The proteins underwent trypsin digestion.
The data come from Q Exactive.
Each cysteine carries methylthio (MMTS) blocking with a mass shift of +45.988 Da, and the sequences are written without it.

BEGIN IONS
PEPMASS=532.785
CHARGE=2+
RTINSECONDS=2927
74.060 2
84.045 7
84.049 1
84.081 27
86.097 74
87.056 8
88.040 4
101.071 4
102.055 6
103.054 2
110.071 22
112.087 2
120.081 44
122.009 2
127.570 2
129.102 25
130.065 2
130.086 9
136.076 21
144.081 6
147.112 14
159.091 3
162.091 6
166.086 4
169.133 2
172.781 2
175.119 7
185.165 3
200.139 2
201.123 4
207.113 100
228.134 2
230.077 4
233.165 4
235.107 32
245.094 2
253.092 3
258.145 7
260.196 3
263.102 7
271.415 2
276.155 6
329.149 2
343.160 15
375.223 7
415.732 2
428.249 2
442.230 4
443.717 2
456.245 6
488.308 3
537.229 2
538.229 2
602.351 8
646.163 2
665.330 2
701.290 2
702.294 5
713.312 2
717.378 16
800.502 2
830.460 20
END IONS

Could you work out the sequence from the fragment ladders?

Since the precursor at m/z 532.785 has charge 2+, its neutral mass is 1063.555 Da.

y ions, from the C-terminus, starting at water plus a proton (19.018):
y1 147.112: +128.094 = K
y2 276.155: +129.043 = E
y3 375.223: +99.068 = V
y4 488.308: +113.085 = L/I
y5 602.351: +114.043 = N
y6 717.378: +115.027 = D
y7 830.460: +113.082 = L/I
The gap from the last y ion to the whole peptide (MH+) is 234.10, which corresponds to possibly A + Y, or F + S, or H + P

Putting the steps together: <gap 234.10>LDNLVEK. This is not a full sequence. Leu and Ile weigh the same, so both are written L.

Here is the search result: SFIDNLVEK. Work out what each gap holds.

SF weighs 234.100, for the gap of 234.10.
Total: 1063.555 Da calculated, 1063.555 Da from the precursor.

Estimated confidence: almost certain, 99%
Interpreted peaks: y1 (147.11) | y2 (276.16) | y3 (375.22) | y4 (488.31) | y5 (602.35) | y6 (717.38) | y7 (830.46) | y7++ (415.73) | b2 (235.11) | y1-H2O (129.10) | y1-NH3 (130.09) | y2-H2O (258.15) | a2 (207.11) | internal-NL-CO (200.14) | internal-NL (228.13) | internal-DN (230.08) | internal-IDN (343.16) | internal-DNLV (442.23) | internal-IDNL (456.25) | immonium E-H2O (84.05) | immonium K-NH3 (84.08) | immonium L/I (86.10) | immonium N (87.06) | immonium D (88.04) | immonium E (102.06) | immonium F (120.08)